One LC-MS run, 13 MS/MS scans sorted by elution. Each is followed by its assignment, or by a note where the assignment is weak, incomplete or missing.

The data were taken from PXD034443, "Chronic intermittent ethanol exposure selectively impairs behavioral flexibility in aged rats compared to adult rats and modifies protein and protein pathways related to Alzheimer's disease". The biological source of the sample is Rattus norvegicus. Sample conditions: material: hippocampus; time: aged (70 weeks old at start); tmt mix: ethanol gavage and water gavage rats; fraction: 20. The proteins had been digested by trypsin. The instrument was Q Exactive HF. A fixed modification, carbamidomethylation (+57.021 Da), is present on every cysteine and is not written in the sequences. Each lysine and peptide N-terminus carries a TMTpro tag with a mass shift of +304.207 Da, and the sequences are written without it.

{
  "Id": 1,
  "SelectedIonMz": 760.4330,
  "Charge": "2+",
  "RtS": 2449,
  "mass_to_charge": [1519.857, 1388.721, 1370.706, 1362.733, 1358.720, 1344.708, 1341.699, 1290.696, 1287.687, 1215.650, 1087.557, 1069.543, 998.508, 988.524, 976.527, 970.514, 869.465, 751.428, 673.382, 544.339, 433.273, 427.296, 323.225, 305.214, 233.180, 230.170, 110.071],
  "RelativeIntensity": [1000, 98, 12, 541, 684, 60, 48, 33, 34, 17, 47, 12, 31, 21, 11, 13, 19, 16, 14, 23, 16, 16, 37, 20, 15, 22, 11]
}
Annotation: 1519.857 -> prec, 998.508 -> b6, 988.524 -> y6, 305.214 -> cleaved tag, 433.273 -> b1, 751.428 -> prec-H2O++, 673.382 -> y3, 970.514 -> y6-H2O, 1069.543 -> b7
Suggested sequence: QVSVEEAK, carrying a sodium ion in place of a proton (+21.982 Da) at an undetermined site
Confidence: uncertain, 40%
Alternative assignments: another sequence or form - uncertain, 60%

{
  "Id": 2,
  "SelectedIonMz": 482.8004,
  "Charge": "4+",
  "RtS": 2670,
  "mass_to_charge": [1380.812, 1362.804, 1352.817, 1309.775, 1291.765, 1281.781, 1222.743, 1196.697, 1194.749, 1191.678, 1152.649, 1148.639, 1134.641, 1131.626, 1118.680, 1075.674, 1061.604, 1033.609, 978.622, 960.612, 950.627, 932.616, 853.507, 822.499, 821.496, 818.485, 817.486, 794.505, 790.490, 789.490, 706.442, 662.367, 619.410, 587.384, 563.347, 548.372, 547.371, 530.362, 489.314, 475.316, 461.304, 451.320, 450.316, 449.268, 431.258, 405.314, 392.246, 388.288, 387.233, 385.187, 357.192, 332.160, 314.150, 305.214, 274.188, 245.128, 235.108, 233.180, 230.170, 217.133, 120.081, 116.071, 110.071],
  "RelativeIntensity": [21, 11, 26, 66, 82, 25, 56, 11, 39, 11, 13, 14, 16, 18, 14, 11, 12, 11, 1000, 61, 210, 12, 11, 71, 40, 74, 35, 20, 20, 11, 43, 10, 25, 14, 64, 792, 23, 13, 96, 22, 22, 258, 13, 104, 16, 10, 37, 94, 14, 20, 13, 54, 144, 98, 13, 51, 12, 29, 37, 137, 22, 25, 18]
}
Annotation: 978.622 -> b4, 548.372 -> y2, 451.320 -> y1, 950.627 -> a4, 314.150 -> internal PFS-H2O, 217.133 -> internal PF-CO, 449.268 -> b2, 305.214 -> cleaved tag, 1291.765 -> b7-H2O, 1309.775 -> b7, 960.612 -> b4-H2O, 1222.743 -> b6, 332.160 -> internal PFS, 245.128 -> internal PF, 706.442 -> y4, 1194.749 -> a6, 392.246 -> b1, 1352.817 -> a8, 1281.781 -> a7, 619.410 -> y3, 120.081 -> immonium F, 1380.812 -> b8, 431.258 -> b2-H2O, 587.384 -> internal GPK, 530.362 -> y2-H2O, 235.108 -> internal FS, 1075.674 -> b5, 853.507 -> y5, 1362.804 -> b8-H2O
Suggested sequence: SGPKPFSAPK
Confidence: secure, 99%
PTMs: only the fixed ones
Calculated mass: 1927.1713 Da
Precursor mass error: +0.6 ppm
Explained intensity: 79%
Order taken from the database: P3-K4

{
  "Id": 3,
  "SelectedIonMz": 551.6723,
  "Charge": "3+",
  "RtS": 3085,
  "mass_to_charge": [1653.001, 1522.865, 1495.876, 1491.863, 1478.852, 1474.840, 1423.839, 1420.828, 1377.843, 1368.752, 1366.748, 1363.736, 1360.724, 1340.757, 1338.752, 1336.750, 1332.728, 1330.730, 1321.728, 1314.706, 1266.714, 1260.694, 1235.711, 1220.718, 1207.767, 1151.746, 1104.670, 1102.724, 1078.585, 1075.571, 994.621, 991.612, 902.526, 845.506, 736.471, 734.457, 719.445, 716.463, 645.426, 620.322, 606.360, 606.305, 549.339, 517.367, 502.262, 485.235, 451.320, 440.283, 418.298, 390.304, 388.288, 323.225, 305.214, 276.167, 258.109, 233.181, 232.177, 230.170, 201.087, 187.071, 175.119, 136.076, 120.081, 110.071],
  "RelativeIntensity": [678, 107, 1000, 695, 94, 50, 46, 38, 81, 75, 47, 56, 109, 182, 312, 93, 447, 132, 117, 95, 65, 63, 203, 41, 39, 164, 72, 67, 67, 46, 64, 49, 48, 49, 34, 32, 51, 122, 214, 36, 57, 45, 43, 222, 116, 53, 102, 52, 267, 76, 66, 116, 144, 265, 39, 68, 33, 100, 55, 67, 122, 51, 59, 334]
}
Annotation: 1653.001 -> prec, 418.298 -> b1, 276.167 -> y2, 1235.711 -> y8, 1151.746 -> b5, 305.214 -> cleaved tag, 175.119 -> y1, 502.262 -> y4, 1377.843 -> b7, 390.304 -> a1, 1104.670 -> y7, 606.360 -> b3, 485.235 -> y4-NH3, 719.445 -> b4, 549.339 -> b2
Suggested sequence: IMGLKPETR
Confidence: secure, 99%
PTMs: only the fixed ones
Calculated mass: 1651.9940 Da
Precursor mass error: +0.6 ppm
Explained intensity: 28%
Specificity: one end was not made by the enzyme
Order taken from the database: P6-E7

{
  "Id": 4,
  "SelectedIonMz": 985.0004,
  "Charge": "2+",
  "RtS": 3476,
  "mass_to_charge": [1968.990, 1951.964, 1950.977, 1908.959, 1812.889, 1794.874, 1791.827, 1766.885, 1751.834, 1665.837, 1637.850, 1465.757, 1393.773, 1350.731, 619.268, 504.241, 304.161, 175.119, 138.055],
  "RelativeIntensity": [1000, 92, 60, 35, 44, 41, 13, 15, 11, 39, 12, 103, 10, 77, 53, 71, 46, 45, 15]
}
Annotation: 1968.990 -> prec, 1465.757 -> b10, 1350.731 -> b9, 504.241 -> y4, 619.268 -> y5, 304.161 -> y2, 175.119 -> y1, 1794.874 -> b13, 1665.837 -> b12, 1766.885 -> a13, 1637.850 -> a12
Suggested sequence: IQVLQQQADDAEER with a sodium ion in place of a proton (+21.982 Da); the site is not settled
Confidence: uncertain, 40%
Alternative assignments: another sequence or form - uncertain, 60%

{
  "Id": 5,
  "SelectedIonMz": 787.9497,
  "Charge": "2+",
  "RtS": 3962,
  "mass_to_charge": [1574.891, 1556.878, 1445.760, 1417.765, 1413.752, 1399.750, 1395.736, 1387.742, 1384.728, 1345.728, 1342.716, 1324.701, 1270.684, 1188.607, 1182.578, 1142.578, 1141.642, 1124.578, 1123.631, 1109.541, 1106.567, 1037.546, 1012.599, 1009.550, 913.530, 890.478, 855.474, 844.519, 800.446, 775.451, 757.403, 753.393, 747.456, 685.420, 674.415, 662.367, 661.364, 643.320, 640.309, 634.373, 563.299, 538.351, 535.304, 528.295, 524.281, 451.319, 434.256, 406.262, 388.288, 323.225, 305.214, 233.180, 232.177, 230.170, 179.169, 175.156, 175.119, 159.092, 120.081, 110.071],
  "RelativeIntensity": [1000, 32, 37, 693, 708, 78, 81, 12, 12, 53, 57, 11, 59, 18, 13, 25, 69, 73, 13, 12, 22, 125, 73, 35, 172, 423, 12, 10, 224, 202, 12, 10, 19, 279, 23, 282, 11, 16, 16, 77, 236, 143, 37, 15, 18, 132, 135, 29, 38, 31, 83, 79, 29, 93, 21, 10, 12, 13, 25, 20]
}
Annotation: 1574.891 -> prec, 890.478 -> b5, 662.367 -> b3, 685.420 -> y3, 563.299 -> b2, 800.446 -> y4, 775.451 -> b4, 913.530 -> y5, 538.351 -> y2, 434.256 -> b1, 451.319 -> y1, 1037.546 -> b6, 305.214 -> cleaved tag, 634.373 -> a3, 1124.578 -> b7, 1012.599 -> y6, 1141.642 -> y7, 535.304 -> a2, 1009.550 -> a6, 406.262 -> a1, 120.081 -> immonium F, 1106.567 -> b7-H2O, 747.456 -> a4, 1123.631 -> y7-H2O
Suggested sequence: EEVIDFSK
Confidence: secure, 99%
PTMs: only the fixed ones
Calculated mass: 1573.8849 Da
Precursor mass error: -0.0 ppm
Explained intensity: 62%
Order taken from the database: none

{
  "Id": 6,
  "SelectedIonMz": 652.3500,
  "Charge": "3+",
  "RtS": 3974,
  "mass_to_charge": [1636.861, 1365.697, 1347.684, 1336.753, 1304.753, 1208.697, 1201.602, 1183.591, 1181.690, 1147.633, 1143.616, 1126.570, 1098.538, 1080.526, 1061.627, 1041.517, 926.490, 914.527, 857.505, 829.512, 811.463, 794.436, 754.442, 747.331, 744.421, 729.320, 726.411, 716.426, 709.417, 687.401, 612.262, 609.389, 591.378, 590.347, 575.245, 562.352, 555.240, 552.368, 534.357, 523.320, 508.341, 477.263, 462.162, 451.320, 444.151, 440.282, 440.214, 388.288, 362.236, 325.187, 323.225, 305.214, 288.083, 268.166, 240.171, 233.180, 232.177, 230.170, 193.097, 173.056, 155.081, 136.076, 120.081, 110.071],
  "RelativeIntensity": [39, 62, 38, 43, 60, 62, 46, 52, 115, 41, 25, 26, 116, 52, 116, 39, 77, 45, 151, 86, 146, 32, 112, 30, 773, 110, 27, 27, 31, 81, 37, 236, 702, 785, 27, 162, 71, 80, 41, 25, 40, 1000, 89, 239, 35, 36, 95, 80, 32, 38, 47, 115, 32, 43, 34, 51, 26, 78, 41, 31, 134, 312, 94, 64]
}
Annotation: no assignments
Suggested sequence: not identified

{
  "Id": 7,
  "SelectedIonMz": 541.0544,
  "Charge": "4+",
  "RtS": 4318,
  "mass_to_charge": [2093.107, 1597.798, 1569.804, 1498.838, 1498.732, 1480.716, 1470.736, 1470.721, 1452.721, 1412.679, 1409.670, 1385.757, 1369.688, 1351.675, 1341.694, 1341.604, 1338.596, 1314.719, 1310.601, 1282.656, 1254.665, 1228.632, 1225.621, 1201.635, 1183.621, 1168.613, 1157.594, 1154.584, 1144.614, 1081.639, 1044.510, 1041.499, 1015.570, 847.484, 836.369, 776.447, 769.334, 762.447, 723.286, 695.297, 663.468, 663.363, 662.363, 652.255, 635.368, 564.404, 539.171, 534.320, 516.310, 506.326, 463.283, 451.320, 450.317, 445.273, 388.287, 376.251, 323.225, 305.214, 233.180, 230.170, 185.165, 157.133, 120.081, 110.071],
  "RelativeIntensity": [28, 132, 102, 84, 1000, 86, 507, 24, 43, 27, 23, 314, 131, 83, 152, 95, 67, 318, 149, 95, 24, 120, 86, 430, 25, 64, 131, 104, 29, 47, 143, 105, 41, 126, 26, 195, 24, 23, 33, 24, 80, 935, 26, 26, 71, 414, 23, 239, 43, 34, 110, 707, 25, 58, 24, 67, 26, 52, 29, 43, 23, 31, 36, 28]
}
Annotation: 1498.732 -> b12, 663.363 -> b4, 451.320 -> y1, 1470.736 -> a12, 1201.635 -> y8, 564.404 -> y2, 1314.719 -> y9, 1385.757 -> y10, 534.320 -> b3, 776.447 -> b5, 1341.694 -> a11, 1597.798 -> b13, 1369.688 -> b11, 847.484 -> b6, 463.283 -> b2, 1569.804 -> a13, 1282.656 -> b10, 1480.716 -> b12-H2O, 1498.838 -> y11, 1351.675 -> b11-H2O, 663.468 -> y3, 635.368 -> a4, 376.251 -> b1, 1168.613 -> b9, 445.273 -> b2-H2O, 305.214 -> cleaved tag, 516.310 -> b3-H2O, 506.326 -> a3, 1144.614 -> y7, 1183.621 -> y8-H2O, 1254.665 -> a10
Suggested sequence: ASAELALGENSEVLK and a sodium ion in place of a proton (+21.982 Da), position not fixed by the fragments
Confidence: probable, 90%

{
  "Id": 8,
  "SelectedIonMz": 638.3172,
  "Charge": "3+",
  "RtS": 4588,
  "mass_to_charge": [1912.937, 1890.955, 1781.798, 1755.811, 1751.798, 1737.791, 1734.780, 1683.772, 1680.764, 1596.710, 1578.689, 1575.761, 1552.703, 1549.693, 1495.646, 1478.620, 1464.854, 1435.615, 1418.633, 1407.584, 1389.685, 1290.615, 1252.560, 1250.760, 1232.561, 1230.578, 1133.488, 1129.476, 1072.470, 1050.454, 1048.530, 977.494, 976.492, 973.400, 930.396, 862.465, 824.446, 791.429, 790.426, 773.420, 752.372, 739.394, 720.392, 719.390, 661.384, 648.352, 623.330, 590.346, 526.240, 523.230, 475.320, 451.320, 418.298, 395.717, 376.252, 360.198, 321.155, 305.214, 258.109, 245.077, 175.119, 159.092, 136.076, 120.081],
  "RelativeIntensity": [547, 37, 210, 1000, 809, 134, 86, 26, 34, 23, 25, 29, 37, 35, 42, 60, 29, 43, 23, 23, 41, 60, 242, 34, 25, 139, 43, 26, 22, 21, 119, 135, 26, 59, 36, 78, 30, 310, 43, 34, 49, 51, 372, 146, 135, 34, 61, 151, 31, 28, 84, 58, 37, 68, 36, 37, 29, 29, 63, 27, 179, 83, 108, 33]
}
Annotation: 1912.937 -> prec, 1252.560 -> y9, 175.119 -> y1, 661.384 -> b4, 136.076 -> immonium Y, 159.092 -> immonium W, 623.330 -> y4, 1290.615 -> b9, 1478.620 -> y12-NH3, 973.400 -> y7-NH3, 752.372 -> y5, 1495.646 -> y12, 1389.685 -> b10, 418.298 -> b1, 824.446 -> b5, 305.214 -> cleaved tag, 321.155 -> y2-NH3, 1575.761 -> b11, 1407.584 -> y11-NH3, 1072.470 -> y8-NH3
Suggested sequence: IAGDYVSEEVWYR + a sodium ion in place of a proton (+21.982 Da) (site open)
Confidence: probable, 90%

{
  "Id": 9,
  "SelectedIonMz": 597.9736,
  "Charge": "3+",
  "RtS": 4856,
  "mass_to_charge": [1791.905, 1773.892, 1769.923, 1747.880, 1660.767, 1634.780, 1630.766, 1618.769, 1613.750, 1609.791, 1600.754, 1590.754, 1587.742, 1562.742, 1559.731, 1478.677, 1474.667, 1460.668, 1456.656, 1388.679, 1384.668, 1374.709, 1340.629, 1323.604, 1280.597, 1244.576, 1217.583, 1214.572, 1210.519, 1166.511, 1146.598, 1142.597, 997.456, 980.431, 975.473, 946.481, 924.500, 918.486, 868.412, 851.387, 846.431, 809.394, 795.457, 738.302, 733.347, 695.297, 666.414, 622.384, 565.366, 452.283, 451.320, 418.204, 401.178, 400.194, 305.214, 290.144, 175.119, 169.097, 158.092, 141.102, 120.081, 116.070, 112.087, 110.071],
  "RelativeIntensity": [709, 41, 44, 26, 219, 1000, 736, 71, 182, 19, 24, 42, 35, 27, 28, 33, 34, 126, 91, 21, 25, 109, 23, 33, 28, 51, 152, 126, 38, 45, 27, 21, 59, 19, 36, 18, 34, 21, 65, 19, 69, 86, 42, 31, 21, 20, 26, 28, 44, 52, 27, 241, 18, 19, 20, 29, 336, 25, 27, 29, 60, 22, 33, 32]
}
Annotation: 1791.905 -> prec, 175.119 -> y1, 418.204 -> y3, 1374.709 -> b9, 846.431 -> y7, 120.081 -> immonium F, 997.456 -> y8, 452.283 -> b1, 565.366 -> b2, 795.457 -> b4, 1210.519 -> y10-NH3, 112.087 -> immonium R-NH3, 1323.604 -> y11-NH3, 290.144 -> y2, 158.092 -> y1-NH3, 1146.598 -> b7, 666.414 -> b3, 1600.754 -> b11-NH3, 1340.629 -> y11, 918.486 -> a5, 733.347 -> y6, 305.214 -> cleaved tag, 980.431 -> y8-NH3, 400.194 -> y3-H2O, 946.481 -> b5, 401.178 -> y3-NH3
Suggested sequence: FLTEELSLDQDR plus a sodium ion in place of a proton (+21.982 Da), site not determined
Confidence: probable, 90%

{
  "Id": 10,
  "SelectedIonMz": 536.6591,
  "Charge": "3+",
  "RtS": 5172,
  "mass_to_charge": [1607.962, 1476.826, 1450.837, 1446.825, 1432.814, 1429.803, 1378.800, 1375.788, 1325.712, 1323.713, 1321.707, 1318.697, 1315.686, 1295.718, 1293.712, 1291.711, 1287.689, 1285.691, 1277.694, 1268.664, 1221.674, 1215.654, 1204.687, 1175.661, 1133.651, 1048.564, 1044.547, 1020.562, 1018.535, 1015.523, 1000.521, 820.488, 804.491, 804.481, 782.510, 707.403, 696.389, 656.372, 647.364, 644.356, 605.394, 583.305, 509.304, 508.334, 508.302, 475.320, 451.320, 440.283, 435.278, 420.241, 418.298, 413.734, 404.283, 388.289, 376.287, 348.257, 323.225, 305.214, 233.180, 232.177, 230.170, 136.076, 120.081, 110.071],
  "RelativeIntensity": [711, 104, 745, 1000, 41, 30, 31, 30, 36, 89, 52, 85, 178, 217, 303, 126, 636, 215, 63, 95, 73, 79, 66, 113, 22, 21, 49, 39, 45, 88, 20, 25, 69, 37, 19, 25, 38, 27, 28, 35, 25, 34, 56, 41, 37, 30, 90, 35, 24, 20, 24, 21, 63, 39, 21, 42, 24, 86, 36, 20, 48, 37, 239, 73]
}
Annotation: 1607.962 -> prec, 120.081 -> immonium F, 451.320 -> y1, 305.214 -> cleaved tag, 1204.687 -> y8, 404.283 -> b1, 1020.562 -> y6, 804.481 -> prec++, 475.320 -> b2, 1133.651 -> y7, 376.287 -> a1, 782.510 -> y4
Suggested sequence: VAISELFAK plus a sodium ion in place of a proton (+21.982 Da), site not determined
Confidence: uncertain, 40%
Alternative assignments: another sequence or form - uncertain, 60%

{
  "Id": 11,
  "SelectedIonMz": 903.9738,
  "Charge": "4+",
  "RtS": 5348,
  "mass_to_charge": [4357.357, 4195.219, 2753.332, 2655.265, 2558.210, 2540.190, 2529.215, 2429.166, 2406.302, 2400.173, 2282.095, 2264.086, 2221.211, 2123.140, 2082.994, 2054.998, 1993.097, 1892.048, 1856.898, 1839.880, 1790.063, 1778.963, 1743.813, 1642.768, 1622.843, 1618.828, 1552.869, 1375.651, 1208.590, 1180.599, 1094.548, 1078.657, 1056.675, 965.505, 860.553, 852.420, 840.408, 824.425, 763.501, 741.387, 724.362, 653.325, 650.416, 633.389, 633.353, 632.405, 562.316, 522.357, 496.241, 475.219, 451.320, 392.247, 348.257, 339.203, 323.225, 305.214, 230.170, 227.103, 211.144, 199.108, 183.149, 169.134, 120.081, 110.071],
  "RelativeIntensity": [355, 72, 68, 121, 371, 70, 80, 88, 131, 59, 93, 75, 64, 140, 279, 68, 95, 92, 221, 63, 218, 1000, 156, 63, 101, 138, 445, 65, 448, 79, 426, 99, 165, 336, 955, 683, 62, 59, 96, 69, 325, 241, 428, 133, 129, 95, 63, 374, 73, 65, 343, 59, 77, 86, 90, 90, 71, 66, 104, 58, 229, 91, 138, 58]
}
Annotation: 1778.963 -> y13, 860.553 -> y5, 852.420 -> b5, 1208.590 -> b8, 1552.869 -> y11, 650.416 -> y3, 1094.548 -> b7, 522.357 -> y2, 451.320 -> y1, 965.505 -> b6, 724.362 -> b4, 653.325 -> b3, 183.149 -> internal LP-CO, 1056.675 -> y7, 120.081 -> immonium F, 633.389 -> y3-NH3, 211.144 -> internal LP, 763.501 -> y4, 632.405 -> y3-H2O, 1993.097 -> y15, 1892.048 -> y14, 305.214 -> cleaved tag, 339.203 -> internal PIQ, 1180.599 -> a8, 2540.190 -> b20-NH3, 2753.332 -> b22, 227.103 -> internal PE, 475.219 -> internal EPTF, 1375.651 -> b10-NH3, 2221.211 -> y17, 824.425 -> a5, 392.247 -> b1, 199.108 -> internal PT
Suggested sequence: STCAQLENPSVETLPEPTFEPVPIQAK, carrying a sodium ion in place of a proton (+21.982 Da) at an undetermined site
Confidence: probable, 90%

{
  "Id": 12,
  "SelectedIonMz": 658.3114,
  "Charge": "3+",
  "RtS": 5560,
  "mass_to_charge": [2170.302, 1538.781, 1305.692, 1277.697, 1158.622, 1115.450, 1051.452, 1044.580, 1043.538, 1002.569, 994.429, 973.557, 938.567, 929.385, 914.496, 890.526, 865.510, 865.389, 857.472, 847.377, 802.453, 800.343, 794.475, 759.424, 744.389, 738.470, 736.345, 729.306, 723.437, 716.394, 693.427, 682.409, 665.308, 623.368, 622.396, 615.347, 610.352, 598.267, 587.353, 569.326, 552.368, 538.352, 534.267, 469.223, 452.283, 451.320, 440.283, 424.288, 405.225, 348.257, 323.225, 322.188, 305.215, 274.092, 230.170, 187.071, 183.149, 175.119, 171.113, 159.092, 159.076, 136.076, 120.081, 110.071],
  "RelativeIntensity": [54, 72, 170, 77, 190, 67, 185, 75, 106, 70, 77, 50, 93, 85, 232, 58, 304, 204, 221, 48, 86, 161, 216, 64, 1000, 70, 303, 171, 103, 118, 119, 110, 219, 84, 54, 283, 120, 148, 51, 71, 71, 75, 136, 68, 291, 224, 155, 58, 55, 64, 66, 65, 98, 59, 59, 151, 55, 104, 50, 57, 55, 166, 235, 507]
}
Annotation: 744.389 -> b3, 736.345 -> y6-CH4SO, 452.283 -> b1, 615.347 -> b2, 120.081 -> immonium F, 914.496 -> b5, 857.472 -> b4, 665.308 -> y5-CH4SO, 865.389 -> y7-CH4SO, 1051.452 -> y9-CH4SO, 729.306 -> y5, 136.076 -> immonium Y, 800.343 -> y6, 187.071 -> internal GE, 598.267 -> y4, 534.267 -> y4-CH4SO, 716.394 -> a3, 1043.538 -> b6, 175.119 -> y1, 305.215 -> cleaved tag, 929.385 -> y7, 994.429 -> y8-CH4SO, 469.223 -> y3, 1115.450 -> y9, 322.188 -> y2, 424.288 -> a1, 159.076 -> internal GE-CO, 405.225 -> y3-CH4SO, 587.353 -> a2, 171.113 -> internal LG
Suggested sequence: FYELGEEAMEM[+15.9949]FR via the M+1 peak
Confidence: secure, 99%
PTMs: oxidation on M11
Calculated mass: 1970.9079 Da
Explained intensity: 58%
Order taken from the database: none

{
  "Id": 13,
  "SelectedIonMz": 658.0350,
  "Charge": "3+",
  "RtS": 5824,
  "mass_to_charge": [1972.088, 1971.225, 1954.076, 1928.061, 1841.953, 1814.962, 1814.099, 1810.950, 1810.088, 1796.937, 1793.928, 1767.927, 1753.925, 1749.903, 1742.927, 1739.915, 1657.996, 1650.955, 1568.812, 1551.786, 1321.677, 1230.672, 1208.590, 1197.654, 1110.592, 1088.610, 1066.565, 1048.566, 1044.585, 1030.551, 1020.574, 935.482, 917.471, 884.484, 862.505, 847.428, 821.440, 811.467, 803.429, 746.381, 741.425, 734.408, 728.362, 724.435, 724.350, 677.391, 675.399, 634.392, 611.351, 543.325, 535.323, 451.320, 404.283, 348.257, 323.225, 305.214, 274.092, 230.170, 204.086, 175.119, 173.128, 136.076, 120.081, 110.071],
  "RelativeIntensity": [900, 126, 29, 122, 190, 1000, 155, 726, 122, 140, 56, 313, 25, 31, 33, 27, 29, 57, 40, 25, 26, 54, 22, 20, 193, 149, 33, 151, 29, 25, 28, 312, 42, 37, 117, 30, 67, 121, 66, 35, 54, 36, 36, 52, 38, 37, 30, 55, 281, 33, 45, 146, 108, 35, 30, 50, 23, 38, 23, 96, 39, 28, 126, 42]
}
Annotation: 1972.088 -> prec, 1088.610 -> y10, 120.081 -> immonium F, 404.283 -> b1, 175.119 -> y1, 634.392 -> b3, 741.425 -> y7, 305.214 -> cleaved tag, 535.323 -> b2, 1568.812 -> y14, 884.484 -> b5, 543.325 -> y5, 1321.677 -> y12-NH3, 1551.786 -> y14-NH3, 1208.590 -> y11-NH3
Suggested sequence: VMVLDFVTPTPLGTR plus a sodium ion in place of a proton (+21.982 Da), site not determined
Confidence: uncertain, 40%
Alternative assignments: another sequence or form - uncertain, 60%